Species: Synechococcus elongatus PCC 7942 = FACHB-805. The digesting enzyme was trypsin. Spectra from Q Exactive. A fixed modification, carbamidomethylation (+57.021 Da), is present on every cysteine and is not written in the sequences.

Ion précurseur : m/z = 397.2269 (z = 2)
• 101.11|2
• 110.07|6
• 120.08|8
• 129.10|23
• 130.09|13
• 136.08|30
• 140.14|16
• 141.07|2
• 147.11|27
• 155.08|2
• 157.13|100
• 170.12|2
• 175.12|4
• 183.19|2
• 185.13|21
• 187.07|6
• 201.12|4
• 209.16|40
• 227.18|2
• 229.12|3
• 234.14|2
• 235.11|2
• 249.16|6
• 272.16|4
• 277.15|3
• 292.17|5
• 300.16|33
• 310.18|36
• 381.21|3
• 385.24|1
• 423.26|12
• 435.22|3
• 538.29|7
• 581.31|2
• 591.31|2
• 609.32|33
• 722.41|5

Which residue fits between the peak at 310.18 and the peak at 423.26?
The separation is 113.08, consistent with leucine or isoleucine (L/I) at residue mass 113.08.

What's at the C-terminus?
That is lysine (K).

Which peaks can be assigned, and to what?
147.11 is y1 +K, 310.18 is y2 +Y, 423.26 is y3 +L, 538.29 is y4 +D, 609.32 is y5 +A, 722.41 is y6 +L, 185.13 is b2 +AL, 129.10 is y1-H2O, 130.09 is y1-NH3, 292.17 is y2-H2O, 591.31 is y5-H2O, 157.13 is a2, 187.07 is int(AD), 201.12 is int(DL-CO), 229.12 is int(DL), 249.16 is int(LY-CO), 277.15 is int(LY), 300.16 is int(LAD), 101.11 is imm. K, 136.08 is imm. Y

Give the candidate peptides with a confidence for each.
ALADLYK
Confidence in the match: 0.99

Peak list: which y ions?
y1, y2, y3, y4, y5 and y6.

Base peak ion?
Ion a2 is the peak at m/z 157.13: the first 2 residues (AL), charge 1+, minus CO.

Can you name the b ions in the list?
b2.

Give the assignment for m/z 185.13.
m/z 185.13 is identified as b2, representing the first 2 residues (AL), charge 1+.